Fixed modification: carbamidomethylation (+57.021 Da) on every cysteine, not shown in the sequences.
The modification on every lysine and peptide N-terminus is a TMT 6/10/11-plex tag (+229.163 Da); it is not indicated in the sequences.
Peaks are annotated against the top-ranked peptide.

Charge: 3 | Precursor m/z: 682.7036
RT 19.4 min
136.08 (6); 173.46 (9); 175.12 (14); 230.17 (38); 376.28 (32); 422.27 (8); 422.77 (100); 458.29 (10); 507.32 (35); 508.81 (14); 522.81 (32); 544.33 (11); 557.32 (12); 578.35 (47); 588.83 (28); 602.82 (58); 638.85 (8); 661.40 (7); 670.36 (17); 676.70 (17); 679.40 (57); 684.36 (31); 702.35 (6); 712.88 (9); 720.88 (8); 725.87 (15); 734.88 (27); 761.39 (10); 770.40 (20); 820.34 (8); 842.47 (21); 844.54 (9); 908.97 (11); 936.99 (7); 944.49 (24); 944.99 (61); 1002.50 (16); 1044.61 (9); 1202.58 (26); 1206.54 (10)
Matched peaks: 422.77 b4^2+ | 602.82 b7^2+ | 679.40 y4 | 578.35 y3 | 230.17 whole tag | 507.32 y2 | 522.81 b6^2+ | 376.28 y1 | 684.36 b8^2+ | 734.88 b9^2+ | 1202.58 y8 | 842.47 y5 | 770.40 b10^2+ | 676.70 precursor-18^3+ | 1002.50 y6 | 725.87 b9-18^2+ | 544.33 internal KAD | 761.39 b10-18^2+ | 458.29 b5^2+ | 1044.61 b6 | 844.54 b4 | 136.08 immonium Y
Assignment: AKADAECYTAMK
How sure: near certain, 99%
Alternatives: none close
Modifications: only the fixed ones; Calculated mass: 2045.0894 Da; Matched intensity: 71%; Backbone bonds with an ion: 8 of 11; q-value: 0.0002; Protein's organism: Homo sapiens; Stretches of unproven order: A1-D4

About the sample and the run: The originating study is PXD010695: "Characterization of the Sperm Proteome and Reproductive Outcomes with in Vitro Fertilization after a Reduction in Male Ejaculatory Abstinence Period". The sample was taken from Homo sapiens. Sample conditions: material: sperm from semen; clinical group: normal. Cleaved with trypsin. Measured on Orbitrap Fusion (HCD).